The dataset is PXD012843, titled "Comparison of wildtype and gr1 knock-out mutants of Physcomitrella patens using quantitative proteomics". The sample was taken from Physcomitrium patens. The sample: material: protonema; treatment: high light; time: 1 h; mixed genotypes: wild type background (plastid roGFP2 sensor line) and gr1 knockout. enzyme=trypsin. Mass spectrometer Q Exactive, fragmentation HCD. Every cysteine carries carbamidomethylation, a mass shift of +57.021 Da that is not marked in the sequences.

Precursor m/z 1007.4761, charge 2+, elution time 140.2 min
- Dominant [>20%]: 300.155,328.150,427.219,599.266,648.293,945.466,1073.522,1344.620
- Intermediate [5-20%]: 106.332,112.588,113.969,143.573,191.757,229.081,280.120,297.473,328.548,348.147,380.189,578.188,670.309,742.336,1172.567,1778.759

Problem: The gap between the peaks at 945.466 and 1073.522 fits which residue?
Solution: The interval measures 128.056 and matches glutamine (Q), residue mass 128.059.

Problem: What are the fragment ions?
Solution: 229.08 -> b2; 300.16 -> a3; 328.15 -> b3; 427.22 -> b4; 599.27 -> b6; 648.29 -> y5; 670.31 -> b7; 945.47 -> y8; 1073.52 -> y9; 1344.62 -> y12

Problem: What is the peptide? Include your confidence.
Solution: [+42.0106]-ADVVDGAGDVQPTVEQESR (secure)

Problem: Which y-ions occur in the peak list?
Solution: y5, y8, y9 and y12.